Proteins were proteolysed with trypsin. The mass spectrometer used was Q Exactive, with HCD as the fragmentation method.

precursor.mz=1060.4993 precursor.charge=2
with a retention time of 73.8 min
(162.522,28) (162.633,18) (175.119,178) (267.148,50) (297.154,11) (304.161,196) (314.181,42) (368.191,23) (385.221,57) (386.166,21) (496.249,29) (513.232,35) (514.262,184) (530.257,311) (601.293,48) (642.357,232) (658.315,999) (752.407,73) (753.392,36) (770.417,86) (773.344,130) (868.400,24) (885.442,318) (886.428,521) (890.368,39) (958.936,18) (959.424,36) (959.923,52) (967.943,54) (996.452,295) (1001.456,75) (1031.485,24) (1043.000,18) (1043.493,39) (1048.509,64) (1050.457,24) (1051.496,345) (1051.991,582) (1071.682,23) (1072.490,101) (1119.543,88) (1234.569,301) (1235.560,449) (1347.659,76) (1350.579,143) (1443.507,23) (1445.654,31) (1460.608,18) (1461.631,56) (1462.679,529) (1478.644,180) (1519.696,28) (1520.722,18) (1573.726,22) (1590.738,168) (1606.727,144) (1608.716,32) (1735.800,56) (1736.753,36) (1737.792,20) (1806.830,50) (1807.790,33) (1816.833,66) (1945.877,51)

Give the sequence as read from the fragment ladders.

The precursor at m/z 1060.4993 with charge 2+ has a neutral mass of 2118.984 Da.

Reading from the C-terminal end, the y series starts at water plus a proton (19.018):
y1 175.119: +156.101 = R
y2 304.161: +129.042 = E
y4 530.257: +226.096 = a gap (could be E + P, in either order)
y5 601.293: +71.036 = A
y6 658.315: +57.022 = G
y7 773.344: +115.029 = D
y8 886.428: +113.084 = L/I
y9 1001.456: +115.028 = D
y10 1072.490: +71.034 = A
y11 1235.560: +163.070 = Y
y12 1350.579: +115.019 = D
y13 1478.644: +128.065 = Q
y14 1606.727: +128.083 = K
Interval from the last y ion to the full peptide (MH+): 513.26 = a gap, left open

b ions, from the N-terminus, starting at a proton (1.007):
b(n) 314.181: +313.174 = a gap, left open
b(n) 385.221: +71.040 = A
b(n) 514.262: +129.041 = E
b(n) 642.357: +128.095 = K
b(n) 770.417: +128.060 = Q
b(n) 885.442: +115.025 = D
b(n) 1048.509: +163.067 = Y
b(n) 1119.543: +71.034 = A
b(n) 1234.569: +115.026 = D
b(n) 1347.659: +113.090 = L/I
b(n) 1462.679: +115.020 = D
b(n) 1519.696: +57.017 = G
b(n) 1590.738: +71.042 = A
b(n) 1816.833: +226.095 = a gap (could be E + P, in either order)
b(n) 1945.877: +129.044 = E
From the last b ion to the whole peptide (MH+, less water): 156.10 = R

Putting the steps together: [313.174 Da]AEKQDYADLDGA[226.095 Da]ER. This is not a full sequence. I and L are not distinguished.

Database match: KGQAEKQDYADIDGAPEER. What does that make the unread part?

KGQ weighs 313.175, for the gap of 313.174.
PE weighs 226.095, for the gap of 226.095.
Its calculated mass is 2118.982 Da, and the precursor gives 2118.984.

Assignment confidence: confident
Fragment annotation:
| m/z | ion |
|---|---|
| 175.119 | y1 |
| 304.161 | y2 |
| 530.257 | y4 |
| 601.293 | y5 |
| 658.315 | y6 |
| 773.344 | y7 |
| 886.428 | y8 |
| 1001.456 | y9 |
| 1072.490 | y10 |
| 1235.560 | y11 |
| 1350.579 | y12 |
| 1478.644 | y13 |
| 1606.727 | y14 |
| 868.400 | y15^2 |
| 1806.830 | y16 |
| 967.943 | y17^2 |
| 996.452 | y18^2 |
| 314.181 | b3 |
| 385.221 | b4 |
| 514.262 | b5 |
| 642.357 | b6 |
| 770.417 | b7 |
| 885.442 | b8 |
| 1048.509 | b9 |
| 1119.543 | b10 |
| 1234.569 | b11 |
| 1347.659 | b12 |
| 1462.679 | b13 |
| 1519.696 | b14 |
| 1590.738 | b15 |
| 1816.833 | b17 |
| 1945.877 | b18 |
| 513.232 | y4-NH3 |
| 958.936 | y17-H2O^2 |
| 959.424 | y17-NH3^2 |
| 297.154 | b3-NH3 |
| 368.191 | b4-NH3 |
| 496.249 | b5-H2O |
| 752.407 | b7-H2O |
| 753.392 | b7-NH3 |
| 1031.485 | b9-NH3 |
| 1445.654 | b13-NH3 |
| 1573.726 | b15-NH3 |
| 1051.496 | prec-H2O^2 |
| 1051.991 | prec-NH3^2 |
| 386.166 | GQAE internal |
| 959.923 | y17-NH3^2 13C |